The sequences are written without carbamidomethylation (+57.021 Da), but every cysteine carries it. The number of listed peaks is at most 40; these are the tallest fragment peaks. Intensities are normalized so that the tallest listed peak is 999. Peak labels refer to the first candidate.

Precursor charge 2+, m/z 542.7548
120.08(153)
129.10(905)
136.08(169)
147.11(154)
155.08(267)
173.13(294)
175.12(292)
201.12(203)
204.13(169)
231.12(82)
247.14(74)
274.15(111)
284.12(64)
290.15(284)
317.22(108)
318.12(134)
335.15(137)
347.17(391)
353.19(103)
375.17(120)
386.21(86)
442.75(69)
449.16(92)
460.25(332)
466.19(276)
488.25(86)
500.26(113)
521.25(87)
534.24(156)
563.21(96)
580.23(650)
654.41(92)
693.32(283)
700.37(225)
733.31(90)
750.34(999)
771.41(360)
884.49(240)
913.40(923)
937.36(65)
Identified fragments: Y immonium at 136.08, y1 at 175.12, y2-NH3 at 318.12, y2 at 335.15, b3-NH3 at 375.17, y3-NH3 at 449.16, y3 at 466.19, b4-NH3 at 488.25, precursor-NH3^2 at 534.24, y4-NH3 at 563.21, y4 at 580.23, y5 at 693.32, y6-NH3 at 733.31, y6 at 750.34, y7 at 913.40
Assignment: (+43.01)-KYGLNMCR (confident, 99%)
Mods: carbamylation on the N-terminus
Formula: C44H73N15O13S2
Calculated monoisotopic mass: 1083.4954 Da
Error: -0.3 ppm
Intensity explained: 47%
Protein match: Small ribosomal subunit protein uS14 (RPS29, P62273)

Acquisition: Sample origin: Homo sapiens. The sample: clinical group: histologically normal; time: fetal; material: testis; extract: basic reversed-phase peptide fractionation; method: basic reversed-phase fractionation, LTQ Orbitrap Elite; fraction: 22. Digestion enzyme: trypsin. Which fragmentation method? HCD.